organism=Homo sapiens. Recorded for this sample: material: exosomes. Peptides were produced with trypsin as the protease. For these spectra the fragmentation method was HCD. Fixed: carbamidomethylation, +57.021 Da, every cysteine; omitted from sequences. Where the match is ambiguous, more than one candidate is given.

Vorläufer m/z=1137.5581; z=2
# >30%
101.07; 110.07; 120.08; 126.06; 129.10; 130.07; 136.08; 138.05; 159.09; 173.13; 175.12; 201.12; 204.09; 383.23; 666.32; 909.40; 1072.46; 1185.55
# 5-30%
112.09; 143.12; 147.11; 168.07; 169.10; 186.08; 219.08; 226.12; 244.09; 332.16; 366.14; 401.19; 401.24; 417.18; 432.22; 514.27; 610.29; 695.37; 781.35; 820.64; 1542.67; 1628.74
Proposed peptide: SLLSMLSDLQIYQDSFEQR via the M+1 peak
Confidence: 90%
Alternatives: none close
PTMs: none
Chemical formula: C99H157N25O34S
Calculated monoisotopic mass: 2272.1045 Da
Matched intensity: 57%
Bonds covered: 10 of 18
Source protein: Cullin-4B (CUL4B, Q13620)
Location: 370-388
Protein's organism: Homo sapiens
Order not shown by the fragments: S1-L2, L3-S4, M5-L6, S7-Q10, S15-F16, E17-Q18
Matched peaks:
  175.12 y1
  432.22 y3
  666.32 y5
  781.35 y6
  909.40 y7
  1072.46 y8
  1185.55 y9
  1628.74 y13
  201.12 b2
  401.24 b4
  383.23 b4-H2O
  514.27 b5-H2O
  173.13 a2
  219.08 internal SM
  244.09 internal QD
  332.16 internal LSM
  101.07 Imm-Q
  112.09 Imm-R-NH3
  120.08 Imm-F
  136.08 Imm-Y